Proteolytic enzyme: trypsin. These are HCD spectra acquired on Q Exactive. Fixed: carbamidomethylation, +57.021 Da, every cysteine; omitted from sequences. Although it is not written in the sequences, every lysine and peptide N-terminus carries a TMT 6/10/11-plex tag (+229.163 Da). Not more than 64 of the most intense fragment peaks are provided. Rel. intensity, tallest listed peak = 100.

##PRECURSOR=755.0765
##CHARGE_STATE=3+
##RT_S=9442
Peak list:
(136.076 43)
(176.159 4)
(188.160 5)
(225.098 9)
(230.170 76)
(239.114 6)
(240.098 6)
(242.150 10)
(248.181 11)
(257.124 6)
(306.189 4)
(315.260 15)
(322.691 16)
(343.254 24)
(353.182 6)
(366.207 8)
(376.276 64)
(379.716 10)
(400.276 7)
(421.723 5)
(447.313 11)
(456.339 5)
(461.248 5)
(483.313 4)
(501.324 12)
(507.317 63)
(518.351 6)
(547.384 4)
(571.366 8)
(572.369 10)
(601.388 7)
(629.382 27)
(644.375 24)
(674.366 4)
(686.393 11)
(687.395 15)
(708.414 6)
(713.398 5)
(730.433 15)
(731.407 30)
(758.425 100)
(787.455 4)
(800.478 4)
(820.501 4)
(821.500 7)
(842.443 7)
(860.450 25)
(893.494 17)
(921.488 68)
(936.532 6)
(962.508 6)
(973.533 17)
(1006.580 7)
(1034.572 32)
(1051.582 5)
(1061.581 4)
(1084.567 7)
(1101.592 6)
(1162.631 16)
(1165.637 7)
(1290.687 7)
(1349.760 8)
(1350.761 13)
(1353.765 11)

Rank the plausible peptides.
LGTQEYLQQLESHMK (99%)

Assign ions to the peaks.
[(136.08, "imm Y"), (225.10, "int. SH"), (230.17, "tag ion"), (242.15, "int. LQ"), (257.12, "int. QQ"), (315.26, "a1"), (322.69, "y3^2+"), (343.25, "b1"), (366.21, "y4^2+"), (376.28, "y1"), (400.28, "b2"), (421.72, "y5-18^2+"), (483.31, "b3-18"), (501.32, "b3"), (507.32, "y2"), (601.39, "a4"), (629.38, "b4"), (644.38, "y3"), (713.40, "y4-18"), (730.43, "a5"), (731.41, "y4"), (758.43, "b5"), (842.44, "y5-18"), (860.45, "y5"), (893.49, "a6"), (921.49, "b6"), (973.53, "y6"), (1006.58, "a7"), (1034.57, "b7"), (1084.57, "y7-17"), (1101.59, "y7"), (1162.63, "b8"), (1290.69, "b9")]